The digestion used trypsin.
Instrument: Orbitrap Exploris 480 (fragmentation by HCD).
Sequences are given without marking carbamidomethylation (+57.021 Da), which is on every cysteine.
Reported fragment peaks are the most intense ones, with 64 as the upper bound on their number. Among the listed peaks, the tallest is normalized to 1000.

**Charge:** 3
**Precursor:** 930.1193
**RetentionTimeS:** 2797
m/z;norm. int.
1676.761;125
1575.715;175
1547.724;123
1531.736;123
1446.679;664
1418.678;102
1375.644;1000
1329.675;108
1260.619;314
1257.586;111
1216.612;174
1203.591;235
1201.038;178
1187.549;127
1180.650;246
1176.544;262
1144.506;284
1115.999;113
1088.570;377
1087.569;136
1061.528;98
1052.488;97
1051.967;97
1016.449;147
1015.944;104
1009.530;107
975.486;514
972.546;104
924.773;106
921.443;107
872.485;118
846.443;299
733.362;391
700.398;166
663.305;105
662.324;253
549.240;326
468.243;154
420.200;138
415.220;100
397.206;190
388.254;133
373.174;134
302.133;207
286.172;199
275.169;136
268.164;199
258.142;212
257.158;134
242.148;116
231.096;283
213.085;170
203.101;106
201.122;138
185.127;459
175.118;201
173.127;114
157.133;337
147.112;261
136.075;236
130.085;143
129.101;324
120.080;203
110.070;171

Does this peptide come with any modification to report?
Nope.

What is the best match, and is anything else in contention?
  IVRPETSYDDLEEMTHNAEGILQK (0.99)

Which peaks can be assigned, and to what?
immonium H at 110.07, y_1-H2O at 129.10, y_1-NH3 at 130.09, immonium Y at 136.08, y_1 at 147.11, y_2-H2O at 257.16, y_2-NH3 at 258.14, y_2 at 275.17, y_3 at 388.25, y_8 at 872.49, y_9 at 1009.53, b_17++ at 1015.94, b_17++ M+1 at 1016.45, b_9 at 1061.53, b_19++ at 1116.00, b_20++ at 1144.51, b_10 at 1176.54, b_21++ at 1201.04, b_22++ at 1257.59, b_12 at 1418.68, b_13 at 1547.72
Probably co-isolated: ALTEANGDIELAIENMR/2 at m/z 930.46, with y_1 at 175.12, b_2 at 185.13, b_3 at 286.17, y_3 at 420.20, y_4 at 549.24, y_5 at 662.32, y_6 at 733.36, y_7 at 846.44, y_8 at 975.49, y_9 at 1088.57, y_10 at 1203.59, y_11 at 1260.62